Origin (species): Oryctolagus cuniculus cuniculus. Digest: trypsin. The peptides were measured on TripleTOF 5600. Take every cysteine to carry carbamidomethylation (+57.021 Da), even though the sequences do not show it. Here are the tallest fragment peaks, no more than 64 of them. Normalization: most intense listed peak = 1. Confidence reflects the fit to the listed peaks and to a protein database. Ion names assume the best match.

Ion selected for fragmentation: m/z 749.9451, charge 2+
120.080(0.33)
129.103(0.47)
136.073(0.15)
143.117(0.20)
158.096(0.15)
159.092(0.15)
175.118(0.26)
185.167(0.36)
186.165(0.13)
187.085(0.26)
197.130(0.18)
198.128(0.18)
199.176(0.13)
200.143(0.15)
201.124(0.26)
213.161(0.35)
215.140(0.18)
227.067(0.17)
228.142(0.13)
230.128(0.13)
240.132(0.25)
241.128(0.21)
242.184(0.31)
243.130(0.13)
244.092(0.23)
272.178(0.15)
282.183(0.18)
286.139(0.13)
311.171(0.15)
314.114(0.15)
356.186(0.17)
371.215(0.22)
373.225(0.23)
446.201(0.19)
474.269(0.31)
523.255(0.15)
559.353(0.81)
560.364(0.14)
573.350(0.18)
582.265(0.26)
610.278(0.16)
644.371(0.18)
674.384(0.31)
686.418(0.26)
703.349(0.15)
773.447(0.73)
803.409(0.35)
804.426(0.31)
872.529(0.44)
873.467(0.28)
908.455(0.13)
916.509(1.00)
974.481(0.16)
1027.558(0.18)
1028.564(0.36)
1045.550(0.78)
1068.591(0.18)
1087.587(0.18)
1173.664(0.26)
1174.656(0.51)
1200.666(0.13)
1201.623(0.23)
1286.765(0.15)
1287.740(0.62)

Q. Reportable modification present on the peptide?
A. No, none.

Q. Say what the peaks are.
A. 175.12 y1 +R; 559.35 y5; 674.38 y6 +D; 916.51 y8 +LE; 1045.55 y9 +E; 1173.66 y10 +K; 213.16 b2 +IV; 1027.56 b9; 185.17 a2

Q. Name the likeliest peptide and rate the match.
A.
1) IVLKELEDSLLAR, very strong, 99%